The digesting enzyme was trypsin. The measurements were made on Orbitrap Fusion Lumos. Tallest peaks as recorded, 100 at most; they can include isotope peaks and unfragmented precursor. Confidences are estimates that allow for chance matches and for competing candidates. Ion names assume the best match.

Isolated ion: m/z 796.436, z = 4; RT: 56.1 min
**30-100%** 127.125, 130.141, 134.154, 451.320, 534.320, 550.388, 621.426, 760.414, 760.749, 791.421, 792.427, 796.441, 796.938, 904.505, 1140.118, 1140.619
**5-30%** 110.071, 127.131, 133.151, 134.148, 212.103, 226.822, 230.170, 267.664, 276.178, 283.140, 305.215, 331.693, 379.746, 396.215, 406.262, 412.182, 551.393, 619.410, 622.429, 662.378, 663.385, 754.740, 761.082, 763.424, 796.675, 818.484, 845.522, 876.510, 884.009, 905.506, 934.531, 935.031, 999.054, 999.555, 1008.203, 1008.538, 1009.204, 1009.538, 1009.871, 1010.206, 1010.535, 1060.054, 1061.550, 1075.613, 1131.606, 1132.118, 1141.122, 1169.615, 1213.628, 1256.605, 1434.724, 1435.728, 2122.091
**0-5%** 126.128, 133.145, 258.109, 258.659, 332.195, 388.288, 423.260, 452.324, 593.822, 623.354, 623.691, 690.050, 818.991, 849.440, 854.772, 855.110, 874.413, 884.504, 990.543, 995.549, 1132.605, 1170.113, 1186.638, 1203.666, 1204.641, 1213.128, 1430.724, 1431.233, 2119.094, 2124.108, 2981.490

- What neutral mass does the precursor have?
  3181.715 Da, found by subtracting 1.00728 from the m/z and multiplying the difference by 4.

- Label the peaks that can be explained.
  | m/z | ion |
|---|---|
| 451.320 | y1+ |
| 550.388 | y2+ |
| 621.426 | y3+ |
| 379.746 | y4++ |
| 845.522 | y5+ |
| 423.260 | y5++ |
| 1075.613 | y7+ |
| 1203.666 | y8+ |
| 818.484 | y9++ |
| 884.009 | y10++ |
| 934.531 | y11++ |
| 623.354 | y11+++ |
| 999.054 | y12++ |
| 690.050 | y13+++ |
| 1140.118 | y15++ |
| 760.414 | y15+++ |
| 406.262 | b1+ |
| 534.320 | b2+ |
| 662.378 | b3+ |
| 791.421 | b4+ |
| 904.505 | b5+ |
| 1186.638 | b8+ |
| 990.543 | b12++ |
| 1169.615 | b15++ |
| 1213.128 | b16++ |
| 854.772 | b17+++ |
| 593.822 | y8-NH3++ |
| 1131.606 | y15-NH3++ |
| 763.424 | a4+ |
| 876.510 | a5+ |
| 796.441 | parent++++ |
| 212.103 | internal-PN |
| 258.109 | internal-QE |
| 283.140 | internal-PNA |
| 412.182 | internal-PNAE |
| 110.071 | imm H |
| 305.215 | intact tag |
| 126.128 | reporter ion |
| 127.125 | reporter ion |
| 127.131 | reporter ion |
| 130.141 | reporter ion |
| 133.145 | reporter ion |
| 133.151 | reporter ion |
| 134.148 | reporter ion |
| 134.154 | reporter ion |
| 452.324 | y1+ 13C |
| 551.393 | y2+ 13C |
| 622.429 | y3+ 13C |
| 623.691 | y11+++ 13C |
| 663.385 | b3+ 13C |
| 760.749 | y15+++ 13C |
| 761.082 | y15+++ 13C2 |
| 792.427 | b4+ 13C |
| 818.991 | y9++ 13C |
| 855.110 | b17+++ 13C |
| 884.504 | y10++ 13C |
| 905.506 | b5+ 13C |
| 935.031 | y11++ 13C |
| 999.555 | y12++ 13C |
| 1140.619 | y15++ 13C |
| 1141.122 | y15++ 13C2 |
| 1170.113 | b15++ 13C |
| 1213.628 | b16++ 13C |

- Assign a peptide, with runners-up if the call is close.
  [TMTpro]-TQQEIPNAETMK[TMTpro]QTESHAVK[TMTpro]
Match confidence: 0.99

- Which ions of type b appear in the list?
  b1, b2, b3, b4, b5, b8, b12, b15, b16 and b17.